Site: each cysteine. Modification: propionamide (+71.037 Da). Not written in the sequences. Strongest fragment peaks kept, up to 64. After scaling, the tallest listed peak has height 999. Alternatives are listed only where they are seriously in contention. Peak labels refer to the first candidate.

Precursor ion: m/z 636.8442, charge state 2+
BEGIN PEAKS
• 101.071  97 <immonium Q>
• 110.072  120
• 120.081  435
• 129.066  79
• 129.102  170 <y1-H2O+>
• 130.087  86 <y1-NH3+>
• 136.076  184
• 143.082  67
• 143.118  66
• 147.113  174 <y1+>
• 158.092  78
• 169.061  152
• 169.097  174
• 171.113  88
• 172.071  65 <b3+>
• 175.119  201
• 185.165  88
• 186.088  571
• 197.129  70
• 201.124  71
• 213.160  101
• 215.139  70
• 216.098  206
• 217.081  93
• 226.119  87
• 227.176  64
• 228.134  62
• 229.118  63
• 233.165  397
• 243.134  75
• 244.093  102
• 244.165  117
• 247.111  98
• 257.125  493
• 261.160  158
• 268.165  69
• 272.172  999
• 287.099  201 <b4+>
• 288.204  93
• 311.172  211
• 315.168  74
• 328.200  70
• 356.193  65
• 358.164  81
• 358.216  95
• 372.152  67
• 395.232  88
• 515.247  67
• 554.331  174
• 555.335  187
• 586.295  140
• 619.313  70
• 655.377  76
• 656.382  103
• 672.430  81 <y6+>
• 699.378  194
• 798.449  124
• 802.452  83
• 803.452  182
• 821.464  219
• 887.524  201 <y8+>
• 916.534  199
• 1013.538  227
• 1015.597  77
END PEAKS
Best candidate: GGGDVSQAEVLLK 85% or something unlisted 15%
Chemical formula: C54H93N15O20 | Calculated monoisotopic mass: 1271.6721 Da | Explained intensity: 11% | Bonds covered: 5 of 12 | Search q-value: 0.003 | Observed mass: 1271.674 Da

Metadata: The digesting enzyme was trypsin. The experiment used Q Exactive as its mass spectrometer.